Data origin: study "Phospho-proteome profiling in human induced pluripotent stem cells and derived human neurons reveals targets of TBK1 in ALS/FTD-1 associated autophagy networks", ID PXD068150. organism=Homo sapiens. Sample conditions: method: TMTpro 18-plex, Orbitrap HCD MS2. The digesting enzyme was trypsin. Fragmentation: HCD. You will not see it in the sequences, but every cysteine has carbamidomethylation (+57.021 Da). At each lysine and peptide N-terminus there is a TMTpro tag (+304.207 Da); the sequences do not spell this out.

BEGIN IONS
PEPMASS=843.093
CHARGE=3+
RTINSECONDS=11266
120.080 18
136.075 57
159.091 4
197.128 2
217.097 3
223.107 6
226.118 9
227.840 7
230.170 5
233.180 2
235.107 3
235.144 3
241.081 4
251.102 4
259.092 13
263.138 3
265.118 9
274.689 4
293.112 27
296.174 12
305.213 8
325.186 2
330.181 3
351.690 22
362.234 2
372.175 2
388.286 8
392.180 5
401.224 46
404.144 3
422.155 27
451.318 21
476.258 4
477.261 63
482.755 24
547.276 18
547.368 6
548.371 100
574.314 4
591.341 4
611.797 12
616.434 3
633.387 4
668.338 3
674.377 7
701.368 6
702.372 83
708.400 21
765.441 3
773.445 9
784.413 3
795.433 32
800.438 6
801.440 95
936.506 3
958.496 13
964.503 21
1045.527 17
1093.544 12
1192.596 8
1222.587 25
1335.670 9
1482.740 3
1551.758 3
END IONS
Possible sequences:
1. GDPQVYEELFSYSCPK	0.99
Mods: only the fixed ones; Molecular formula: C102[13C]14H173N21[15N]4O35S; Calculated mass: 2526.2598 Da; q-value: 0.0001; Organism: Homo sapiens; Measured neutral mass: 2526.257 Da; Residues the ladder does not order: none
Explained peaks: y2 (548.371) | b5 (801.440) | b4 (702.372) | b2 (477.261) | immonium Y (136.075) | y4 (795.433) | int. YEE (422.155) | int. YE (293.112) | b8 (1222.587) | b6 (964.503) | y1 (451.318) | y3 (708.400) | immonium F (120.080) | y6 (1045.527) | y5 (958.496) | int. EE (259.092) | b7 (1093.544) | a5 (773.445) | b9 (1335.670) | int. PQ (226.118) | int. YE-CO (265.118) | cleaved tag (305.213) | y7 (1192.596) | a4 (674.377) | int. SY-CO (223.107) | int. VYE (392.180) | int. SY (251.102) | b3 (574.314) | y2++ (274.689) | int. EE-H2O (241.081) | b5-NH3 (784.413) | int. VY-CO (235.144) | int. VY (263.138) | b11-H2O (1551.758) | a6 (936.506) | int. YEE-H2O (404.144) | b10 (1482.740) | int. FS (235.107) | int. FS-H2O (217.097) | int. EEL (372.175) | int. PQV (325.186) | b1 (362.234)